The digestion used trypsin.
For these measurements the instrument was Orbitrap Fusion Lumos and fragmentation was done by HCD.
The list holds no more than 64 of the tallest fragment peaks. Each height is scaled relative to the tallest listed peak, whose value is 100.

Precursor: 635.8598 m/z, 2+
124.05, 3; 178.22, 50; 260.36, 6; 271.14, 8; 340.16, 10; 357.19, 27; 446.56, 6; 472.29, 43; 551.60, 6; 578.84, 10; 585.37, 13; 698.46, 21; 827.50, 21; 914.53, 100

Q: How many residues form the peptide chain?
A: 10 residues in total.

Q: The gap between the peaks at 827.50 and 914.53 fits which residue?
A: The spacing comes out at 87.03. That corresponds to serine (S), residue mass 87.03.

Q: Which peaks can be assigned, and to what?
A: 472.29: y4+; 585.37: y5+ +L; 698.46: y6+ +L; 827.50: y7+ +E; 914.53: y8+ +S; 578.84: y9++ +K[GG]; 357.19: b2+ +NK[GG]; 340.16: b2-NH3+

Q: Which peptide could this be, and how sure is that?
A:
1. NK[GG]SELLPTVR, almost certain, 99%

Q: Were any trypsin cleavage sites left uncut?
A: Count: 0.

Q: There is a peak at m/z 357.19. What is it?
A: mz=357.19; ion=b2+; description=the first 2 residues (NK), charge 1+

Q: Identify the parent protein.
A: Multifunctional protein CAD (CAD, P27708), residues 1324 to 1333.